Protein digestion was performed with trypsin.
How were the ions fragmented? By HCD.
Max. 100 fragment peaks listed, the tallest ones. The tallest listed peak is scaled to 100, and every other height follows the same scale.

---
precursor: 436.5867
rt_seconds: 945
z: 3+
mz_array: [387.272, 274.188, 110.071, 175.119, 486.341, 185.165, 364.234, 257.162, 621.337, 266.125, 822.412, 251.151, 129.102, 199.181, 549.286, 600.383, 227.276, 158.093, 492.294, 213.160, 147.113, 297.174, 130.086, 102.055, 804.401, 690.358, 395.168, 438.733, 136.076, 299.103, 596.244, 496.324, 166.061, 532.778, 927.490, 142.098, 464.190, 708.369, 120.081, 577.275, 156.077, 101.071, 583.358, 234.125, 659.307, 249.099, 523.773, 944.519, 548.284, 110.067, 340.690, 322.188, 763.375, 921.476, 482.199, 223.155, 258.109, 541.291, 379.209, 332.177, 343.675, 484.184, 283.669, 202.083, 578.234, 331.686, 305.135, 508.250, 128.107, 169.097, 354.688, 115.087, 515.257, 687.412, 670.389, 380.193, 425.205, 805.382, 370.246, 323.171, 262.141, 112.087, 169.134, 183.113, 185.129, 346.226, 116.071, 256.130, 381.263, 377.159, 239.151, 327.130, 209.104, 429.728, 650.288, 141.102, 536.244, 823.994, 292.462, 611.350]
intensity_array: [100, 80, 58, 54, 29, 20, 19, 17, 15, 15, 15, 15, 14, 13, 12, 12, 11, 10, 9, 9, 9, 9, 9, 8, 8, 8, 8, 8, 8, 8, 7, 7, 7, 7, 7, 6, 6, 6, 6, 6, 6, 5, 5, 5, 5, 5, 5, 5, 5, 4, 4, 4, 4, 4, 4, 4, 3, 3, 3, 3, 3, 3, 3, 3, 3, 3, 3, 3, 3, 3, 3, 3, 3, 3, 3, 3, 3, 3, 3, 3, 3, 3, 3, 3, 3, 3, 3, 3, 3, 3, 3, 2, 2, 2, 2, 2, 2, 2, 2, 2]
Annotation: 387.272 = y3 | 274.188 = y2 | 110.071 = immonium H | 175.119 = y1 | 486.341 = y4 | 185.165 = int(VI-CO) | 364.234 = b3 | 257.162 = y2-NH3 | 621.337 = b5 | 266.125 = int(HQ) | 822.412 = b7 | 251.151 = int(IH) | 199.181 = a2 | 600.383 = y5 | 158.093 = y1-NH3 | 492.294 = b4 | 213.160 = int(VI) | 102.055 = immonium E | 804.401 = b7-H2O | 690.358 = b6-H2O | 395.168 = int(HQE) | 532.778 = y9-NH3^2 | 927.490 = y8-NH3 | 708.369 = b6 | 101.071 = immonium Q | 583.358 = y5-NH3 | 944.519 = y8 | 921.476 = b8 | 482.199 = int(HQES) | 223.155 = int(IH-CO) | 258.109 = int(QE) | 541.291 = y9^2 | 379.209 = int(IHQ) | 202.083 = int(SN) | 508.250 = int(IHQE) | 354.688 = b6^2 | 687.412 = y6 | 670.389 = y6-NH3 | 805.382 = b7-NH3 | 370.246 = y3-NH3 | 112.087 = immonium R-NH3 | 346.226 = b3-H2O | 377.159 = int(HQE-H2O)
Matches: {"LIHQESNVIVR": "firm, 99%"}
Mods: none; Calculated monoisotopic mass: 1306.7357 Da; Share of listed intensity explained: 70%; Backbone bonds with an ion: 9 of 10; Precursor neutral mass: 1306.738 Da; Termini: one end was not made by the enzyme; Stretches of unproven order: none